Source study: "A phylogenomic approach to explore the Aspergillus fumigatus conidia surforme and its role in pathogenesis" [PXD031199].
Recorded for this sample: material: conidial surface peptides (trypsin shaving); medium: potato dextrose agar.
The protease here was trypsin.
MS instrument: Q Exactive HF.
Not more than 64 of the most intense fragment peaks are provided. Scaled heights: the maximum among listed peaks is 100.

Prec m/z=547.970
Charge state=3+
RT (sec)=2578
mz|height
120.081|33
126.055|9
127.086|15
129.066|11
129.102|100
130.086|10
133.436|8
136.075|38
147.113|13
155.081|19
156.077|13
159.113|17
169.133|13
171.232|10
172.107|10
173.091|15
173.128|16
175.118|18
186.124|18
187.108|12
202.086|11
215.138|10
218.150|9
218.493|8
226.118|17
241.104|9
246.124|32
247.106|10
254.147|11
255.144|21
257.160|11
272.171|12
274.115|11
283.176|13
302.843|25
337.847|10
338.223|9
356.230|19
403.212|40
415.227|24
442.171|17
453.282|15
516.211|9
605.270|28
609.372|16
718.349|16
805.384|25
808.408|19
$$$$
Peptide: AGKVPVGPQGAEFSVAK [99%]
Modified residues: none | Elemental formula: C74H120N20O22 | Backbone bonds with an ion: 9 of 16 | Measured neutral mass: 1640.888 Da | Cleavage: one end was not made by the enzyme | Order not fixed by the main ion series: A1-G2, V6-G7, P8-Q9, G10-S14
What each peak is:
- 120.081: b(3)-H2O^2
- 129.066: b(2)
- 129.102: y(1)-H2O
- 130.086: y(1)-NH3
- 147.113: y(1)
- 159.113: y(3)^2
- 218.150: y(2)
- 257.160: b(3)
- 338.223: b(4)-H2O
- 356.230: b(4)
- 453.282: b(5)
- 609.372: b(7)
- 808.408: y(8)